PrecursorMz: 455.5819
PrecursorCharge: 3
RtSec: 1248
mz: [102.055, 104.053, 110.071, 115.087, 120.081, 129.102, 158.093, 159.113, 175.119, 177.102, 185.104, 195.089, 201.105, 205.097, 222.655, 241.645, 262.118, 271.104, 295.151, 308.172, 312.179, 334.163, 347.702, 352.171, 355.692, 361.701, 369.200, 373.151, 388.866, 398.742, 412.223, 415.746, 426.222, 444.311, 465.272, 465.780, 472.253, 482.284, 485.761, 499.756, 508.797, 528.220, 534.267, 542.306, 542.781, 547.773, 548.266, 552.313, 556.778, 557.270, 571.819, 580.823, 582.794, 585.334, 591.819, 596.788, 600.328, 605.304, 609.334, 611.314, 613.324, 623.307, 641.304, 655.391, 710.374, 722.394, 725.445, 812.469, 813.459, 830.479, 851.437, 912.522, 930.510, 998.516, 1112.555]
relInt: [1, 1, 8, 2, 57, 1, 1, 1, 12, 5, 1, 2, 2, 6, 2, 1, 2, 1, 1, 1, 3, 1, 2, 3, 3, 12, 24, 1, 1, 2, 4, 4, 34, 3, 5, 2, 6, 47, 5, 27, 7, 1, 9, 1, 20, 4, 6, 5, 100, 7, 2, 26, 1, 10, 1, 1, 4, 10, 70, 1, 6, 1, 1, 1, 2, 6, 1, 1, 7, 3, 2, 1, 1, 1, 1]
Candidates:
1. FGGSSVGTIDRIR (0.99)
Modified residues: none | Elemental formula: C58H97N19O19 | Monoisotopic mass: 1363.7208 Da | Matched intensity: 35% | Backbone bonds with an ion: 7 of 12 | Source protein: Aspartokinase (Amuc_1965, B2UNR2) | Residues: 8-20 | Measured neutral mass: 1363.724 Da | Order taken from the database: S5-V6, G7-D10, R11-I12
Annotation: imm. F (120.081), y1-NH3 (158.093), y1 (175.119), a2 (177.102), b2 (205.097), y3++ (222.655), b3 (262.118), y7++ (415.746), y9++ (508.797), y4-NH3 (542.306), y10++ (552.313), y11-H2O++ (571.819), y11++ (580.823), y12-H2O++ (600.328), y12++ (609.334), y5-NH3 (655.391), y7-H2O (812.469), y7-NH3 (813.459), y7 (830.479), y8-NH3 (912.522)
Probably co-isolated: RVSELHEFNPMLGHR [z=4] - y2 (312.179), y3 (369.200), b4 (472.253), y4 (482.284), b5 (585.334), y5 (613.324), y6 (710.374), b6 (722.394), b7 (851.437), b9 (1112.555)

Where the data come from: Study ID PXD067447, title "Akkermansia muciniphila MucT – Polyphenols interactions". Organism(s): Akkermansia muciniphila ATCC BAA-835. The sample: strain: MucT (ATCC BAA-835); material: cells; medium: basal medium; treatment: vehicle control; time: 21 h. The protein sample was treated with trypsin for digestion. Instrument and fragmentation method: Orbitrap Exploris 480, HCD.